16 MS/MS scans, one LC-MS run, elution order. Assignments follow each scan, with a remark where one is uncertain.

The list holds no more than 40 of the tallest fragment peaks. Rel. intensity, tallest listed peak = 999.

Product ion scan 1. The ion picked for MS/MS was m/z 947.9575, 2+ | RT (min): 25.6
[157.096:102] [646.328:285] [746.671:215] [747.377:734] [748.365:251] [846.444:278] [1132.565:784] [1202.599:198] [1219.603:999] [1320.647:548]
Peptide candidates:
  VGESTTSTGQTVTGTQANR	0.90
Modifications: none
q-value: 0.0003
Observed mass: 1893.900 Da
Peak annotations:
[157.096:102][b2] [646.328:285][y6] [746.671:215][unassigned] [747.377:734][y7] [748.365:251][unassigned] [846.444:278][y8] [1132.565:784][y11] [1202.599:198][unassigned] [1219.603:999][unassigned] [1320.647:548][y13]

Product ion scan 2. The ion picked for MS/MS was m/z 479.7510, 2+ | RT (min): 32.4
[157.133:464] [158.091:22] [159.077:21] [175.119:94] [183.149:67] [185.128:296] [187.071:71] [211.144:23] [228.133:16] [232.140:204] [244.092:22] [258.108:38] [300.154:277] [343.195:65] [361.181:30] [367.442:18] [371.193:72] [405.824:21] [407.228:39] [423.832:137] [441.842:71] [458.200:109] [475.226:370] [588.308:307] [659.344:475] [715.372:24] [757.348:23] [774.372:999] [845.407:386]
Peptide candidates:
  LADAINEGR	0.99
Modifications: none
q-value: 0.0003
Observed mass: 957.487 Da
Peak annotations:
[157.133:464][a2] [158.091:22][y1-NH3] [159.077:21][internal AD-CO] [175.119:94][y1] [183.149:67][unassigned] [185.128:296][b2] [187.071:71][internal AD] [211.144:23][unassigned] [228.133:16][internal IN] [232.140:204][y2] [244.092:22][internal NE] [258.108:38][internal ADA] [300.154:277][b3] [343.195:65][a4] [361.181:30][y3] [367.442:18][unassigned] [371.193:72][b4] [405.824:21][unassigned] [407.228:39][unassigned] [423.832:137][unassigned] [441.842:71][unassigned] [458.200:109][y4-NH3] [475.226:370][y4] [588.308:307][y5] [659.344:475][y6] [715.372:24][unassigned] [757.348:23][y7-NH3] [774.372:999][y7] [845.407:386][y8]

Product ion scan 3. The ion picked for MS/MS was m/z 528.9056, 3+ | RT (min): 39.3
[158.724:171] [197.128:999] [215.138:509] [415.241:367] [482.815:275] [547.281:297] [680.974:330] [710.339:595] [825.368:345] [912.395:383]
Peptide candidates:
  ELEATESDYDREK	0.90
Modifications: none
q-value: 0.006
Observed mass: 1583.695 Da
Peak annotations:
[158.724:171][unassigned] [197.128:999][unassigned] [215.138:509][a2] [415.241:367][unassigned] [482.815:275][unassigned] [547.281:297][y4] [680.974:330][unassigned] [710.339:595][y5] [825.368:345][y6] [912.395:383][y7]

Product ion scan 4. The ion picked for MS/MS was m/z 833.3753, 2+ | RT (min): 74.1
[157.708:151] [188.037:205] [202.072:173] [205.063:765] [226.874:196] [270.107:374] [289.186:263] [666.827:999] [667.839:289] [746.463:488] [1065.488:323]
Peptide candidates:
  GM[Oxidation]EPGIDEAM[Oxidation]TAAAAAK	0.90
Modifications: oxidation on M2 and oxidation on M10
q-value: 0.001
Observed mass: 1664.736 Da
Peak annotations:
[157.708:151][unassigned] [188.037:205][unassigned] [202.072:173][unassigned] [205.063:765][b2] [226.874:196][unassigned] [270.107:374][b3-CH4SO] [289.186:263][y3] [666.827:999][y14++] [667.839:289][unassigned] [746.463:488][unassigned] [1065.488:323][y11]

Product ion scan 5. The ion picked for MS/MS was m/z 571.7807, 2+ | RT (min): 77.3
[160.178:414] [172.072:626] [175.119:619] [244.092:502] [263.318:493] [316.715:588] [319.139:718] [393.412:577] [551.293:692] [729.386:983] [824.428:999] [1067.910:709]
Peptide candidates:
  NGFSSVVYNR	0.90
Modifications: none
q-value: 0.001
Observed mass: 1141.547 Da
Peak annotations:
[160.178:414][unassigned] [172.072:626][b2] [175.119:619][y1] [244.092:502][unassigned] [263.318:493][unassigned] [316.715:588][unassigned] [319.139:718][b3] [393.412:577][unassigned] [551.293:692][y4] [729.386:983][unassigned] [824.428:999][y7] [1067.910:709][unassigned]

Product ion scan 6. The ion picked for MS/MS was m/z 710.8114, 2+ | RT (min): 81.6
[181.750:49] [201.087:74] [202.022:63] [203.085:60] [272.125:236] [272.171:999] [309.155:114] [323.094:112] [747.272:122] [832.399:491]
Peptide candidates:
  EAAMADP[Oxidation]ANFDPR	0.70
  EAAM[Oxidation]ADPANFDPR	0.15
Observed mass: 1419.608 Da
Peak annotations (best match):
[181.750:49][unassigned] [201.087:74][b2] [202.022:63][unassigned] [203.085:60][internal AM] [272.125:236][b3] [272.171:999][y2] [309.155:114][unassigned] [323.094:112][unassigned] [747.272:122][unassigned] [832.399:491][y7]

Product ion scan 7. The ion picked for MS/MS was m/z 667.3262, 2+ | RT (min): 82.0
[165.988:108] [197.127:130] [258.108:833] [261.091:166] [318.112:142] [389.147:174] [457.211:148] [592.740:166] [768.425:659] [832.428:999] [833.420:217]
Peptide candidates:
  AGEMLPQAM[Oxidation]LEK	0.90
Modifications: oxidation on M9
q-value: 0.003
Observed mass: 1332.638 Da
Peak annotations:
[165.988:108][unassigned] [197.127:130][unassigned] [258.108:833][b3] [261.091:166][internal EM] [318.112:142][internal GEM] [389.147:174][b4] [457.211:148][unassigned] [592.740:166][unassigned] [768.425:659][y7-CH4SO] [832.428:999][y7] [833.420:217][unassigned]

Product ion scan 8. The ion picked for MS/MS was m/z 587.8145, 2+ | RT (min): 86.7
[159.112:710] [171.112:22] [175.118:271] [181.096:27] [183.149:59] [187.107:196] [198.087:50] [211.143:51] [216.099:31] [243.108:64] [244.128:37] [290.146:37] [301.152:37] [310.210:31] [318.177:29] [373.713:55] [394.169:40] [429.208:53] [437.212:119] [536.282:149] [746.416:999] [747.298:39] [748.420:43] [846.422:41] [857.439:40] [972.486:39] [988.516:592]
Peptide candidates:
  SVGGQPIVFDR	0.50
  SVGGQPLVFDR	0.50
Observed mass: 1173.614 Da
Peak annotations (best match):
[159.112:710][a2] [171.112:22][unassigned] [175.118:271][y1] [181.096:27][unassigned] [183.149:59][internal PI-CO] [187.107:196][b2] [198.087:50][unassigned] [211.143:51][internal PI] [216.099:31][unassigned] [243.108:64][internal GGQ] [244.128:37][b3] [290.146:37][y2] [301.152:37][b4] [310.210:31][internal PIV] [318.177:29][unassigned] [373.713:55][y6++] [394.169:40][unassigned] [429.208:53][b5] [437.212:119][y3] [536.282:149][y4] [746.416:999][y6] [747.298:39][unassigned] [748.420:43][unassigned] [846.422:41][unassigned] [857.439:40][y7-NH3] [972.486:39][unassigned] [988.516:592][y9]

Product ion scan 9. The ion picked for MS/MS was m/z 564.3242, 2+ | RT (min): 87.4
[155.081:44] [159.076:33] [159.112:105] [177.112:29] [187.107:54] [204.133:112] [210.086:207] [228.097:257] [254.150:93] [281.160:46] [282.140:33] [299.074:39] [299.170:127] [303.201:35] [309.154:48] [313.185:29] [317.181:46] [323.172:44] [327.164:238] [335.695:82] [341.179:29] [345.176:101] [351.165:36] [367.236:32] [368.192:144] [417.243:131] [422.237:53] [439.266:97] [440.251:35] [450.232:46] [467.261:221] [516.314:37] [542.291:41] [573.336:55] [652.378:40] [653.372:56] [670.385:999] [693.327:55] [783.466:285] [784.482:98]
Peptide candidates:
  GTSVLPGVNVGK	0.99
Modifications: none
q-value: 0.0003
Observed mass: 1126.634 Da
Peak annotations:
[155.081:44][internal PG] [159.076:33][b2] [159.112:105][unassigned] [177.112:29][unassigned] [187.107:54][y2-NH3] [204.133:112][y2] [210.086:207][unassigned] [228.097:257][b3-H2O] [254.150:93][internal PGV] [281.160:46][unassigned] [282.140:33][unassigned] [299.074:39][unassigned] [299.170:127][unassigned] [303.201:35][y3] [309.154:48][unassigned] [313.185:29][internal VNV] [317.181:46][a4] [323.172:44][unassigned] [327.164:238][b4-H2O] [335.695:82][y7++] [341.179:29][unassigned] [345.176:101][b4] [351.165:36][unassigned] [367.236:32][unassigned] [368.192:144][internal PGVN] [417.243:131][y4] [422.237:53][unassigned] [439.266:97][unassigned] [440.251:35][b5-H2O] [450.232:46][unassigned] [467.261:221][internal PGVNV] [516.314:37][y5] [542.291:41][unassigned] [573.336:55][y6] [652.378:40][unassigned] [653.372:56][unassigned] [670.385:999][y7] [693.327:55][unassigned] [783.466:285][y8] [784.482:98][unassigned]

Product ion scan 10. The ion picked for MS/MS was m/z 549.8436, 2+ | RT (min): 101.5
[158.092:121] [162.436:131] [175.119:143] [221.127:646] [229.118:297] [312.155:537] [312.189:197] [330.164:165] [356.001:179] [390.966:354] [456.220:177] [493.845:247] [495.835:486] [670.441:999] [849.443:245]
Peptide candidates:
  VETVPITVIK	0.90
Modifications: none
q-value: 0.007
Observed mass: 1097.673 Da
Peak annotations:
[158.092:121][unassigned] [162.436:131][unassigned] [175.119:143][unassigned] [221.127:646][unassigned] [229.118:297][b2] [312.155:537][b3-H2O] [312.189:197][internal PIT] [330.164:165][b3] [356.001:179][unassigned] [390.966:354][unassigned] [456.220:177][unassigned] [493.845:247][unassigned] [495.835:486][unassigned] [670.441:999][y6] [849.443:245][unassigned]

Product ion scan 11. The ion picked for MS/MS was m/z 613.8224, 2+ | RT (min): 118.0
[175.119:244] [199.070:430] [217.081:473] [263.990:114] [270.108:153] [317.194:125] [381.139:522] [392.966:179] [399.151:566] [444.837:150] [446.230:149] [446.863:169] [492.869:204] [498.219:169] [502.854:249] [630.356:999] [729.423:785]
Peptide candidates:
  [Gln->pyro-Glu]-QASEVVALEAAR	0.99
Modifications: cyclisation to pyroglutamate on the N-terminus
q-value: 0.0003
Observed mass: 1225.630 Da
Peak annotations:
[175.119:244][y1] [199.070:430][internal SE-H2O] [217.081:473][internal SE] [263.990:114][unassigned] [270.108:153][b3] [317.194:125][y3] [381.139:522][b4-H2O] [392.966:179][unassigned] [399.151:566][b4] [444.837:150][unassigned] [446.230:149][unassigned] [446.863:169][unassigned] [492.869:204][unassigned] [498.219:169][b5] [502.854:249][unassigned] [630.356:999][y6] [729.423:785][y7]

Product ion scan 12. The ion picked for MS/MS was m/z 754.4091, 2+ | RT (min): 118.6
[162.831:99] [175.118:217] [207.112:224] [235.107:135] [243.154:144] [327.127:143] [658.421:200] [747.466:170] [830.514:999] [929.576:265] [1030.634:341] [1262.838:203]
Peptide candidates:
  AYGGETVTAGSILIR	0.90
Modifications: none
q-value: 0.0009
Observed mass: 1506.804 Da
Peak annotations:
[162.831:99][unassigned] [175.118:217][y1] [207.112:224][a2] [235.107:135][b2] [243.154:144][unassigned] [327.127:143][unassigned] [658.421:200][y6] [747.466:170][unassigned] [830.514:999][y8] [929.576:265][y9] [1030.634:341][y10] [1262.838:203][unassigned]

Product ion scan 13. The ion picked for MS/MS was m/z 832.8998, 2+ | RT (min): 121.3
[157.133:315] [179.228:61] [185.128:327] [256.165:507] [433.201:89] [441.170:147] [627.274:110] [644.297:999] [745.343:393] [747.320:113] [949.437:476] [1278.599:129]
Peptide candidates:
  AIAMSELGFTPNNDGK	0.90
Modifications: none
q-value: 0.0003
Observed mass: 1663.785 Da
Peak annotations:
[157.133:315][a2] [179.228:61][unassigned] [185.128:327][b2] [256.165:507][b3] [433.201:89][y4] [441.170:147][internal PNND] [627.274:110][y6-NH3] [644.297:999][y6] [745.343:393][y7] [747.320:113][unassigned] [949.437:476][y9] [1278.599:129][y12]

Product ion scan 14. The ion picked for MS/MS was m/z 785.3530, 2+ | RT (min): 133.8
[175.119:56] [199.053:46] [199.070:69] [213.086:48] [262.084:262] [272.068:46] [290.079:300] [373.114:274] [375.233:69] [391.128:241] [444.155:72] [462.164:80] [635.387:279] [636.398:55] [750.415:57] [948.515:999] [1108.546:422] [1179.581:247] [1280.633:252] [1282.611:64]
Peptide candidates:
  C[Carbamidomethyl]ETAC[Carbamidomethyl]PTDFLSIR	0.99
Modifications: carbamidomethylation on C1 and carbamidomethylation on C5
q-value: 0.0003
Observed mass: 1568.691 Da
Peak annotations:
[175.119:56][y1] [199.053:46][unassigned] [199.070:69][unassigned] [213.086:48][unassigned] [262.084:262][a2] [272.068:46][b2-H2O] [290.079:300][b2] [373.114:274][b3-H2O] [375.233:69][y3] [391.128:241][b3] [444.155:72][b4-H2O] [462.164:80][b4] [635.387:279][y5] [636.398:55][unassigned] [750.415:57][y6] [948.515:999][y8] [1108.546:422][y9] [1179.581:247][y10] [1280.633:252][y11] [1282.611:64][unassigned]

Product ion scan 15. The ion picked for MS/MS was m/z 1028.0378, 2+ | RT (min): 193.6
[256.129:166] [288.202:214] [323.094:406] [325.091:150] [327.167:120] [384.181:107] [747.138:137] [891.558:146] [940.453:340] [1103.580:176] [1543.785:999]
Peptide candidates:
  SPAAGKPFFLVGSDYVFPR	0.90
Modifications: none
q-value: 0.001
Observed mass: 2054.061 Da
Peak annotations:
[256.129:166][b3] [288.202:214][unassigned] [323.094:406][unassigned] [325.091:150][unassigned] [327.167:120][b4] [384.181:107][b5] [747.138:137][unassigned] [891.558:146][unassigned] [940.453:340][y8] [1103.580:176][unassigned] [1543.785:999][y13]

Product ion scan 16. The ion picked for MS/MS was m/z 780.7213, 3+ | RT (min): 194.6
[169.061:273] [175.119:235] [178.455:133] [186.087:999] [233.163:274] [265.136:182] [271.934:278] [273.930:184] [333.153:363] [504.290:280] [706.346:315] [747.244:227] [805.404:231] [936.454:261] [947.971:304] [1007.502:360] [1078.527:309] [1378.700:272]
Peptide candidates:
  GQFISTSEIDALAAMVSDSNKR	0.90
Modifications: none
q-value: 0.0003
Observed mass: 2339.142 Da
Peak annotations:
[169.061:273][b2-NH3] [175.119:235][y1] [178.455:133][unassigned] [186.087:999][b2] [233.163:274][unassigned] [265.136:182][unassigned] [271.934:278][unassigned] [273.930:184][unassigned] [333.153:363][b3] [504.290:280][y4] [706.346:315][y6] [747.244:227][unassigned] [805.404:231][y7] [936.454:261][y8] [947.971:304][y18++] [1007.502:360][y9] [1078.527:309][y10] [1378.700:272][unassigned]

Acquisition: Protease used: trypsin. The instrument was Q Exactive.